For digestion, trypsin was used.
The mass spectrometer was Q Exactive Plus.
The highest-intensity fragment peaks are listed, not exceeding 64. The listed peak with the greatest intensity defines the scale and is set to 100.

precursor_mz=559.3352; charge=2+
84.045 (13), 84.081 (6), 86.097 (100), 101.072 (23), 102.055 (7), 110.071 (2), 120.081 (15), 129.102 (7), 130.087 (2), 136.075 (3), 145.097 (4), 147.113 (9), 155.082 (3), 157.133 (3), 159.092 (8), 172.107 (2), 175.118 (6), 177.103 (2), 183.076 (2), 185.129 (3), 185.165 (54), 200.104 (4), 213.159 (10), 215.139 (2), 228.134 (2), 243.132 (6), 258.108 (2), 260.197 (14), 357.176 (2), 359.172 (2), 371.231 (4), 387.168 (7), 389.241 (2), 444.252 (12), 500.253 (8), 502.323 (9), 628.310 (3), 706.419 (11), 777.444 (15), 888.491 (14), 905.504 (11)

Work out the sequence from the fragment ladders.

Precursor neutral mass is 1116.656 Da (m/z 559.3352, charge state 2+).

Start at 19.018 (water plus a proton) and follow the y series from the C-terminus:
y1 147.113: +128.095 = K
y2 260.197: +113.084 = L/I
y3 389.241: +129.044 = E
y4 502.323: +113.082 = L/I
y6 706.419: +204.096 = a gap that may be F + G (this step gives no order)
y7 777.444: +71.025 = A
y8 905.504: +128.060 = Q
Final y -> MH+: 212.16 = a gap that may be L/I + V (this step gives no order)

Combined: (212.16 Da)QA(204.096 Da)LELK. These steps give only the mass of each gap. Any L could be I.

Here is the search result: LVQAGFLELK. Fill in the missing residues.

The gap of 212.16 is LV, calculated 212.152.
The gap of 204.096 is GF, calculated 204.090.
Total: 1116.654 Da calculated, 1116.656 Da from the precursor.

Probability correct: 0.99
Fragment assignments:
84.045 → E-H2O immonium
84.081 → K-NH3 immonium
86.097 → L/I immonium
101.072 → Q immonium
102.055 → E immonium
120.081 → F immonium
129.102 → y1-H2O
130.087 → y1-NH3
147.113 → y1
172.107 → int. QA-CO
185.165 → a2
200.104 → int. QA
213.159 → b2
215.139 → int. LE-CO
228.134 → int. VQ
243.132 → int. LE
260.197 → y2
371.231 → y3-H2O
389.241 → y3
444.252 → y8-H2O²⁺
502.323 → y4
706.419 → y6
777.444 → y7
888.491 → y8-NH3
905.504 → y8